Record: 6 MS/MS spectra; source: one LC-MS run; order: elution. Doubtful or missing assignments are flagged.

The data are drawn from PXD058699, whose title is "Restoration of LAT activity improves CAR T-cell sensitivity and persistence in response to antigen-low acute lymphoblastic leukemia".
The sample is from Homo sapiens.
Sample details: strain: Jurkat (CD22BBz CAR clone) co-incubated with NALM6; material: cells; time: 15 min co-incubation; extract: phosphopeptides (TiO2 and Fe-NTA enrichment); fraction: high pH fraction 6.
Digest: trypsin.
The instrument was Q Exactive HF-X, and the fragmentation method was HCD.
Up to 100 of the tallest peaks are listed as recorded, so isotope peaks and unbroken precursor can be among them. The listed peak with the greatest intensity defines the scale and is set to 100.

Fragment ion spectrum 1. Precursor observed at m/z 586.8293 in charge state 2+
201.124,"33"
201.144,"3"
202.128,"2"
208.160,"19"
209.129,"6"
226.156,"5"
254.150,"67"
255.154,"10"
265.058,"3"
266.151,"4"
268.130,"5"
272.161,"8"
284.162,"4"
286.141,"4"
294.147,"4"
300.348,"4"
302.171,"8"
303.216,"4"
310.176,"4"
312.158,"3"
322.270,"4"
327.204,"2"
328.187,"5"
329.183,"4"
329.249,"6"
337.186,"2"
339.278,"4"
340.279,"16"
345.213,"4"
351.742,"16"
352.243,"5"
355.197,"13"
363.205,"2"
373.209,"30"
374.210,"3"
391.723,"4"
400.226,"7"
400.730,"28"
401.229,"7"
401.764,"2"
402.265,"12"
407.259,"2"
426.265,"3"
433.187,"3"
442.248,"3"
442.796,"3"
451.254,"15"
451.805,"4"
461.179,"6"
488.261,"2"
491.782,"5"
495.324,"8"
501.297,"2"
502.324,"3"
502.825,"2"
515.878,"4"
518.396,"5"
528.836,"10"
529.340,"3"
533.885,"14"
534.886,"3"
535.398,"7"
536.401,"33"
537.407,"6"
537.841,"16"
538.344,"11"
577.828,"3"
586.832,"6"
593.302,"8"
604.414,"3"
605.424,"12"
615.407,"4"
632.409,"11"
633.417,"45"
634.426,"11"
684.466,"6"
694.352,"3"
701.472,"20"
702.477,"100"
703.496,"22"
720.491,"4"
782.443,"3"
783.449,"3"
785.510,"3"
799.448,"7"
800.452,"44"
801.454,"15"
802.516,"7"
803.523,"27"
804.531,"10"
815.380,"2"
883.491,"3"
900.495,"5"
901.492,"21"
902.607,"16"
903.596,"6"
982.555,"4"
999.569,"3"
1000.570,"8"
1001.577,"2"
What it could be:
- ATVTPS(+79.97)PVK(+4.03)GK(+4.03) (0.99)
Molecular formula: C48H78[2H]8N13O18P
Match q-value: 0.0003
Source protein: Nuclear ubiquitous casein and cyclin-dependent kinase substrate 1 (NUCKS1, Q9H1E3)
Protein's organism: Homo sapiens
Neutral mass: 1171.644 Da
Peak assignments:
| m/z | ion |
|---|---|
| 201.12 | int(TV) |
| 202.13 | int(TV)+i |
| 208.16 | y2 |
| 254.15 | b3-H2O |
| 255.15 | b3-H2O+i |
| 265.06 | int(PS(+79.97)) |
| 272.16 | b3 |
| 284.16 | int(TVT-H2O) |
| 302.17 | int(TVT) |
| 303.22 | y6-H3PO4^2 |
| 322.27 | y3-H2O |
| 329.25 | int(PVK(+4.03)) |
| 340.28 | y3 |
| 345.21 | a4 |
| 351.74 | y7-H3PO4^2 |
| 352.24 | y7-H3PO4^2+i |
| 355.20 | b4-H2O |
| 373.21 | b4 |
| 374.21 | b4+i |
| 391.72 | y7-H2O^2 |
| 400.73 | y7^2 |
| 401.23 | y7^2+i |
| 402.27 | y8-H3PO4^2 |
| 442.25 | y8-H2O^2 |
| 451.25 | y8^2 |
| 461.18 | int(PS(+79.97)PV) |
| 491.78 | y9-H2O^2 |
| 502.32 | y10-H3PO4^2 |
| 502.83 | y10-H3PO4^2+i |
| 536.40 | y5 |
| 537.41 | y5+i |
| 537.84 | p-H3PO4^2 |
| 538.34 | p-H3PO4^2+i |
| 577.83 | p-H2O^2 |
| 586.83 | p^2 |
| 593.30 | int(PS(+79.97)PVK(+4.03)) |
| 605.42 | y6-H3PO4 |
| 702.48 | y7-H3PO4 |
| 782.44 | y7-H2O |
| 783.45 | y7-H2O+i |
| 800.45 | y7 |
| 801.45 | y7+i |
| 803.52 | y8-H3PO4 |
| 804.53 | y8-H3PO4+i |
| 883.49 | y8-H2O |
| 901.49 | y8 |
| 982.56 | y9-H2O |
| 1000.57 | y9 |
| 1001.58 | y9+i |

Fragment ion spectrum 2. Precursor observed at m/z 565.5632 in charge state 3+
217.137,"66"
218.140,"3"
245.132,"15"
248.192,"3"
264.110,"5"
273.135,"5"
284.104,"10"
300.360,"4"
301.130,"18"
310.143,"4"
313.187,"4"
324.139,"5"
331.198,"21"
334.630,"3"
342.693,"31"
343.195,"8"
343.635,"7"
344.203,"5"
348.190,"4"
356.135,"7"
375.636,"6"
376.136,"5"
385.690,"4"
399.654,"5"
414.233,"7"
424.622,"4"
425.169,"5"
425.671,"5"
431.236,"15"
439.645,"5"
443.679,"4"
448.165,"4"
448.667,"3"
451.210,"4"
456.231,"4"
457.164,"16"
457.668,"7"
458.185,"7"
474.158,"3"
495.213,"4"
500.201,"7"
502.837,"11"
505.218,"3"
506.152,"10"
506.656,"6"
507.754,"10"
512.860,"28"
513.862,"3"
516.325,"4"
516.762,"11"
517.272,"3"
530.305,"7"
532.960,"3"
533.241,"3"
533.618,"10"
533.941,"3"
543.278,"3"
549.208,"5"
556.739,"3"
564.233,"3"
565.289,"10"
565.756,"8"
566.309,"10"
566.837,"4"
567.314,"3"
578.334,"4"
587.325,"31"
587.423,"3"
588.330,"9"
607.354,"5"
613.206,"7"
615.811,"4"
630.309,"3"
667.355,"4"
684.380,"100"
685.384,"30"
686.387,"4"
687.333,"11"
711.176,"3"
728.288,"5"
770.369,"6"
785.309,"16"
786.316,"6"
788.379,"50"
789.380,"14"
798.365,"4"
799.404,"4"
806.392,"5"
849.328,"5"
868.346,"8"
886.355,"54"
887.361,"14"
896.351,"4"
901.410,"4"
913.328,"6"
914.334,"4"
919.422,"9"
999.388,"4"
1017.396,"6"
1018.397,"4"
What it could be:
- YHGHS(+79.97)M(+15.99)SDPGVSYR(+6.02) (0.90)
- YHGHSM(+15.99)S(+79.97)DPGVSYR(+6.02) (0.05)
The doubt is over which residue is modified.
Molecular formula: C62[13C]6H98N21O26PS
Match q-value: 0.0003
Neutral mass: 1693.668 Da
Peak assignments, assuming the first:
| m/z | ion |
|---|---|
| 273.14 | a2 |
| 301.13 | b2 |
| 342.69 | y6^2 |
| 343.20 | y6^2+i |
| 356.14 | b6-H3PO4^2 |
| 399.65 | b7-H3PO4^2 |
| 431.24 | y3 |
| 457.16 | b8-H3PO4^2 |
| 457.67 | b8-H3PO4^2+i |
| 495.21 | b4 |
| 506.15 | b8^2 |
| 506.66 | b8^2+i |
| 530.31 | y4 |
| 587.33 | y5 |
| 588.33 | y5+i |
| 667.36 | y6-NH3 |
| 684.38 | y6 |
| 685.38 | y6+i |
| 686.39 | y6+2i |
| 799.40 | y7 |
| 913.33 | b8-H3PO4 |
| 914.33 | b8-H3PO4+i |

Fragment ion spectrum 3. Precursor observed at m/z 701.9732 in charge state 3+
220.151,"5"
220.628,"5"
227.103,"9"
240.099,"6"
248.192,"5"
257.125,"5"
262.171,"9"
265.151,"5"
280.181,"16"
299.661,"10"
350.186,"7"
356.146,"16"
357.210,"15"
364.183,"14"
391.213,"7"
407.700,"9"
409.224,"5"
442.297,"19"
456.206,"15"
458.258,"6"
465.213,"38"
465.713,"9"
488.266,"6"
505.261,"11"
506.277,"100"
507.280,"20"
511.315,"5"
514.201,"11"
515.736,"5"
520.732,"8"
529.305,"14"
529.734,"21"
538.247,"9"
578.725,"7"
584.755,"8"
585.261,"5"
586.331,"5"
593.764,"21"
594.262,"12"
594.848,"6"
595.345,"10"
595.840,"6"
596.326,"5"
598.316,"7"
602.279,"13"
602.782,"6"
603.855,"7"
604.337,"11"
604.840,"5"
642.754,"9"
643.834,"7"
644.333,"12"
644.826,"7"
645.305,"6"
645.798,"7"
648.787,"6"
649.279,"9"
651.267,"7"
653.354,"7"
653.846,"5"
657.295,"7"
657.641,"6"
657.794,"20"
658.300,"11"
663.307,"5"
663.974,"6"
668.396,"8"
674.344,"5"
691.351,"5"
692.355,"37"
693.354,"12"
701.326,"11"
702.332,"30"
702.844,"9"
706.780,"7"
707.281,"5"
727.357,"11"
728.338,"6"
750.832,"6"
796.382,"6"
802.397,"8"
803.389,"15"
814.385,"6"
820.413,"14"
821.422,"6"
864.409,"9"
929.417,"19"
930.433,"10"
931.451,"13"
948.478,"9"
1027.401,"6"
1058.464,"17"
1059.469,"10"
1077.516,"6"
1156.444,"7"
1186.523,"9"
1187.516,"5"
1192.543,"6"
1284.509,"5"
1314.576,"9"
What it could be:
- R(+6.02)GHTAS(+79.97)ESDEQQWPEEK(+4.03) (0.98)
Molecular formula: C77[13C]6H121[2H]4N26O36P
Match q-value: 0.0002
Source protein: Sister chromatid cohesion protein PDS5 homolog B (PDS5B, Q9NTI5)
Protein's organism: Homo sapiens
Neutral mass: 2102.898 Da
Peak assignments:
| m/z | ion |
|---|---|
| 220.15 | b2 |
| 220.63 | b4-H2O^2 |
| 227.10 | int(PE) |
| 257.13 | int(QQ) |
| 262.17 | y2-H2O |
| 265.15 | b5^2 |
| 280.18 | y2 |
| 299.66 | b6-H3PO4^2 |
| 356.15 | int(PEE) |
| 357.21 | b3 |
| 364.18 | b7-H3PO4^2 |
| 391.21 | y3-H2O |
| 407.70 | b8-H3PO4^2 |
| 409.22 | y3 |
| 458.26 | b4 |
| 465.21 | b9-H3PO4^2 |
| 465.71 | b9-H3PO4^2+i |
| 488.27 | y4-H2O |
| 506.28 | y4 |
| 507.28 | y4+i |
| 514.20 | b9^2 |
| 529.73 | b10-H3PO4^2 |
| 578.73 | b10^2 |
| 593.76 | b11-H3PO4^2 |
| 594.26 | b11-H3PO4^2+i |
| 598.32 | b6-H3PO4 |
| 642.75 | b11^2 |
| 657.79 | b12-H3PO4^2 |
| 658.30 | b12-H3PO4^2+i |
| 674.34 | y5-H2O |
| 692.36 | y5 |
| 693.35 | y5+i |
| 706.78 | b12^2 |
| 707.28 | b12^2+i |
| 727.36 | b7-H3PO4 |
| 750.83 | b13-H3PO4^2 |
| 802.40 | y6-H2O |
| 803.39 | y6-NH3 |
| 814.39 | b8-H3PO4 |
| 820.41 | y6 |
| 821.42 | y6+i |
| 929.42 | b9-H3PO4 |
| 931.45 | y7-NH3 |
| 948.48 | y7 |
| 1027.40 | b9 |
| 1058.46 | b10-H3PO4 |
| 1059.47 | b10-H3PO4+i |
| 1077.52 | y8 |
| 1156.44 | b10 |
| 1186.52 | b11-H3PO4 |
| 1192.54 | y9 |
| 1284.51 | b11 |
| 1314.58 | b12-H3PO4 |

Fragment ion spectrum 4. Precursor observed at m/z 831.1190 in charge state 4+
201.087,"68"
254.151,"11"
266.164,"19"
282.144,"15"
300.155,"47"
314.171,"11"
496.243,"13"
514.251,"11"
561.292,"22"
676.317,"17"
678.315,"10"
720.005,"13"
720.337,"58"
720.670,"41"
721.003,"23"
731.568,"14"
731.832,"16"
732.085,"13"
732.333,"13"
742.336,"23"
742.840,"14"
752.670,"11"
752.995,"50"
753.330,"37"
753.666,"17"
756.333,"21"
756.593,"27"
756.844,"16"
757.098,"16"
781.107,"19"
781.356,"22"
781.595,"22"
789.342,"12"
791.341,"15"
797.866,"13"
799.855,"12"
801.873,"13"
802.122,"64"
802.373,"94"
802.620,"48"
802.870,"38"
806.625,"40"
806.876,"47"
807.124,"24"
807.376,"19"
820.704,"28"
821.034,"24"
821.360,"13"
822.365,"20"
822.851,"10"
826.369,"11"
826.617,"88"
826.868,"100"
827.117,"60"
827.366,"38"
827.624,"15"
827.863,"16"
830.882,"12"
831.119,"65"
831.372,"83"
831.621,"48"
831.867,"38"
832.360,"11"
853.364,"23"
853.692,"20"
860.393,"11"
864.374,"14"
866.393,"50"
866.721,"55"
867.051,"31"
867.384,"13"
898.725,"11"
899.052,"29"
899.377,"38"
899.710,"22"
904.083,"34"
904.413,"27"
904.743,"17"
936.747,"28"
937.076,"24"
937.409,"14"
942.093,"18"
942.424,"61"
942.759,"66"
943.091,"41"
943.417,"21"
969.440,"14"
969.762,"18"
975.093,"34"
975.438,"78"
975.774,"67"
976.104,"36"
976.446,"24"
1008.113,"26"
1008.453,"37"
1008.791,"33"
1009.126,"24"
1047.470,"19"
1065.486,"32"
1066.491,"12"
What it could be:
- EAVVDLHADDSR(+6.02)IS(+79.97)EDETER(+6.02)NGDDGTHDK(+4.03) (0.50)
- EAVVDLHADDS(+79.97)R(+6.02)ISEDETER(+6.02)NGDDGTHDK(+4.03) (0.45)
The doubt is over which residue is modified.
Source protein: Apoptotic chromatin condensation inducer in the nucleus (ACIN1, Q9UKV3)
Protein's organism: Homo sapiens
Neutral mass: 3320.447 Da
Peak assignments, assuming the first:
| m/z | ion |
|---|---|
| 201.09 | b2 |
| 266.16 | y2 |
| 282.14 | b3-H2O |
| 300.16 | b3 |
| 314.17 | int(VVD) |
| 496.24 | b5-H2O |
| 514.25 | b5 |
| 561.29 | y5 |
| 676.32 | y6 |
| 742.34 | y13^2 |
| 742.84 | y13^2+i |
| 753.00 | y19^3 |
| 753.33 | y19^3+i |
| 753.67 | y19^3+2i |
| 756.33 | y26^4 |
| 789.34 | b14-NH3^2 |
| 791.34 | y7 |
| 797.87 | b14^2 |
| 799.86 | y14^2 |
| 806.63 | p-H3PO4^4 |
| 806.88 | p-H3PO4^4+i |
| 807.12 | p-H3PO4^4+2i |
| 807.38 | p-H3PO4^4+3i |
| 826.62 | p-H2O^4 |
| 826.87 | p-NH3^4 |
| 827.12 | p-NH3^4+i |
| 827.37 | p-NH3^4+2i |
| 827.62 | p-NH3^4+3i |
| 831.12 | p^4 |
| 831.37 | p^4+i |
| 831.62 | p^4+2i |
| 831.87 | p^4+3i |
| 853.36 | y22^3 |
| 853.69 | y22^3+i |
| 864.37 | y15^2 |
| 899.05 | y23^3 |
| 936.75 | y24^3 |
| 937.08 | y24^3+i |
| 937.41 | y24^3+2i |
| 975.09 | y25^3 |
| 1008.11 | y26^3 |
| 1008.45 | y26^3+i |
| 1008.79 | y26^3+2i |
| 1009.13 | y26^3+3i |
| 1047.47 | b10-H2O |
| 1065.49 | b10 |
| 1066.49 | b10+i |

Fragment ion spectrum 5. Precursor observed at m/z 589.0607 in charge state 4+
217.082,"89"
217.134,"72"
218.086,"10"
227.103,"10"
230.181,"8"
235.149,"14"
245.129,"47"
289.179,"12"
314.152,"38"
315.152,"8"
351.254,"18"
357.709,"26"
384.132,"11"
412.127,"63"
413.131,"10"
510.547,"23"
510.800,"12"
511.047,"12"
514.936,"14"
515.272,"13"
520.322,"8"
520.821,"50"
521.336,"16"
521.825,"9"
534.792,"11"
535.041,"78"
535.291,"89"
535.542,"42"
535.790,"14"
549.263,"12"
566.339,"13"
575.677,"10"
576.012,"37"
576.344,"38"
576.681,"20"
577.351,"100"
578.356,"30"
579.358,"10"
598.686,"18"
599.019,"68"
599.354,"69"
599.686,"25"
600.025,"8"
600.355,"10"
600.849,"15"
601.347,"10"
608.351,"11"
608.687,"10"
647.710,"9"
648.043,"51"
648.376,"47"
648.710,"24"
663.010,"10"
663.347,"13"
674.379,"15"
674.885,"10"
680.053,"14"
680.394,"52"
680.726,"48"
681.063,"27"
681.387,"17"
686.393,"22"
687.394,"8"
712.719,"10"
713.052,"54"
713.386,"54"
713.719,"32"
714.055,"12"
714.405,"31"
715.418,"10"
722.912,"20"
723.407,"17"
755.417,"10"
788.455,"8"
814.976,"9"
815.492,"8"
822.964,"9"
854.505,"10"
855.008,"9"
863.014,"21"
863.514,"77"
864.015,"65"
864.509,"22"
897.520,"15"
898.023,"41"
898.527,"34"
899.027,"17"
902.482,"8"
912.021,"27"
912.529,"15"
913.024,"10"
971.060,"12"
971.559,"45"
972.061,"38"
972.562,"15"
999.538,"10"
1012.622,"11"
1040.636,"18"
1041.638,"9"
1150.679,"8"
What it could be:
- SEPFS(+79.97)PSLR(+6.02)PEPPK(+4.03)HPESIK(+4.03) (0.90)
- SEPFSPS(+79.97)LR(+6.02)PEPPK(+4.03)HPESIK(+4.03) (0.05)
The doubt is over which residue is modified.
Molecular formula: C96[13C]6H152[2H]8N27O34P
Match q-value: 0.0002
Source protein: Bromodomain-containing protein 4 (BRD4, O60885)
Protein's organism: Homo sapiens
Neutral mass: 2352.214 Da
Peak assignments, assuming the first:
| m/z | ion |
|---|---|
| 217.08 | b2 |
| 218.09 | b2+i |
| 289.18 | y5^2 |
| 351.25 | y3 |
| 357.71 | y6^2 |
| 412.13 | int(PFS(+79.97)) |
| 413.13 | int(PFS(+79.97))+i |
| 520.82 | y9^2 |
| 535.04 | y18^4 |
| 535.29 | y18^4+i |
| 535.54 | y18^4+2i |
| 535.79 | y18^4+3i |
| 576.01 | y15^3 |
| 576.34 | y15^3+i |
| 576.68 | y15^3+2i |
| 577.35 | y5 |
| 578.36 | y5+i |
| 579.36 | y5+2i |
| 686.39 | int(PSLR(+6.02)PE) |
| 687.39 | int(PSLR(+6.02)PE)+i |
| 713.05 | y18^3 |
| 713.39 | y18^3+i |
| 713.72 | y18^3+2i |
| 714.06 | y18^3+3i |
| 714.41 | y6 |
| 854.51 | y15-H2O^2 |
| 855.01 | y15-H2O^2+i |
| 863.51 | y15^2 |
| 864.02 | y15^2+i |
| 864.51 | y15^2+2i |
| 898.02 | y16-H3PO4^2 |
| 898.53 | y16-H3PO4^2+i |
| 899.03 | y16-H3PO4^2+2i |
| 971.56 | y17-H3PO4^2 |
| 972.06 | y17-H3PO4^2+i |
| 972.56 | y17-H3PO4^2+2i |
| 1040.64 | y9 |
| 1041.64 | y9+i |

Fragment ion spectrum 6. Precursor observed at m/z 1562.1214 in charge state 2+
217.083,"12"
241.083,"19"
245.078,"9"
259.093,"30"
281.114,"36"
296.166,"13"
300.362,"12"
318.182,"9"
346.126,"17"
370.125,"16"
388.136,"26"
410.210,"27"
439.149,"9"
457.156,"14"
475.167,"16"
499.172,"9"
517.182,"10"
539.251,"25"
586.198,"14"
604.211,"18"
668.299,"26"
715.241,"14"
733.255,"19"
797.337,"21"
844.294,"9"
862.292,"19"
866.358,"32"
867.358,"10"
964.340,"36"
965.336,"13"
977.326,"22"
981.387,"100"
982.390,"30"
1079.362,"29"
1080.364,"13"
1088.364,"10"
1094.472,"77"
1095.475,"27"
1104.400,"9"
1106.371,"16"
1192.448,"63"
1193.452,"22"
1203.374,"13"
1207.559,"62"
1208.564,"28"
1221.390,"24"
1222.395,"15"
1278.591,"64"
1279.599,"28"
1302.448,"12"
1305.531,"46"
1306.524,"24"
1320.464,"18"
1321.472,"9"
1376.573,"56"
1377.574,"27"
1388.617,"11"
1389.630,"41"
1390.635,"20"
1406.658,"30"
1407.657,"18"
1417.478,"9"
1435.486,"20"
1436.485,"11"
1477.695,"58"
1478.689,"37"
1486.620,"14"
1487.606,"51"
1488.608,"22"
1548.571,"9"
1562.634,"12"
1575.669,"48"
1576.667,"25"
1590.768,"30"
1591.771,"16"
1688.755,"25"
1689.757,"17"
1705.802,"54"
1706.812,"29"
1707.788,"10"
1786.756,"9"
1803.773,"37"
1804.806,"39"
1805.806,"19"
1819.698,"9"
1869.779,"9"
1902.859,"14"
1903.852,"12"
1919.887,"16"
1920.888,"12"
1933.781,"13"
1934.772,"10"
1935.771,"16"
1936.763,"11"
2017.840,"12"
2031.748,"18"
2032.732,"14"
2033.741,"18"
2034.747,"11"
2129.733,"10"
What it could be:
- SEEEEEEDEDVDLAQALLDS(+79.97)EEENDR(+6.02) (0.99)
Molecular formula: C114[13C]6H186N31O64P
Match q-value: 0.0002
Source protein: Isoform 2 of DDB1- and CUL4-associated factor 11 (DCAF11, Q8TEB1-2)
Protein's organism: Homo sapiens
Neutral mass: 3122.228 Da
Peak assignments:
| m/z | ion |
|---|---|
| 217.08 | b2 |
| 241.08 | int(EE-H2O) |
| 245.08 | int(ED) |
| 259.09 | int(EE) |
| 296.17 | y2 |
| 346.13 | b3 |
| 370.13 | int(EEE-H2O) |
| 388.14 | int(EEE) |
| 410.21 | y3 |
| 457.16 | b4-H2O |
| 475.17 | b4 |
| 517.18 | int(EEEE) |
| 539.25 | y4 |
| 586.20 | b5-H2O |
| 604.21 | b5 |
| 668.30 | y5 |
| 715.24 | b6-H2O |
| 733.26 | b6 |
| 797.34 | y6 |
| 844.29 | b7-H2O |
| 862.29 | b7 |
| 866.36 | y7-H3PO4 |
| 867.36 | y7-H3PO4+i |
| 964.34 | y7 |
| 965.34 | y7+i |
| 977.33 | b8 |
| 981.39 | y8-H3PO4 |
| 982.39 | y8-H3PO4+i |
| 1079.36 | y8 |
| 1080.36 | y8+i |
| 1088.36 | b9-H2O |
| 1094.47 | y9-H3PO4 |
| 1095.48 | y9-H3PO4+i |
| 1106.37 | b9 |
| 1192.45 | y9 |
| 1193.45 | y9+i |
| 1203.37 | b10-H2O |
| 1207.56 | y10-H3PO4 |
| 1208.56 | y10-H3PO4+i |
| 1221.39 | b10 |
| 1222.40 | b10+i |
| 1278.59 | y11-H3PO4 |
| 1279.60 | y11-H3PO4+i |
| 1302.45 | b11-H2O |
| 1305.53 | y10 |
| 1306.52 | y10+i |
| 1320.46 | b11 |
| 1321.47 | b11+i |
| 1376.57 | y11 |
| 1377.57 | y11+i |
| 1406.66 | y12-H3PO4 |
| 1407.66 | y12-H3PO4+i |
| 1417.48 | b12-H2O |
| 1435.49 | b12 |
| 1436.49 | b12+i |
| 1477.70 | y13-H3PO4 |
| 1478.69 | y13-H3PO4+i |
| 1486.62 | y12-H2O |
| 1487.61 | y12-NH3 |
| 1488.61 | y12-NH3+i |
| 1548.57 | b13 |
| 1575.67 | y13 |
| 1576.67 | y13+i |
| 1590.77 | y14-H3PO4 |
| 1591.77 | y14-H3PO4+i |
| 1688.76 | y14 |
| 1689.76 | y14+i |
| 1705.80 | y15-H3PO4 |
| 1706.81 | y15-H3PO4+i |
| 1786.76 | y15-NH3 |
| 1803.77 | y15 |
| 1902.86 | y16 |
| 1903.85 | y16+i |
| 1919.89 | y17-H3PO4 |
| 1920.89 | y17-H3PO4+i |
| 2017.84 | y17 |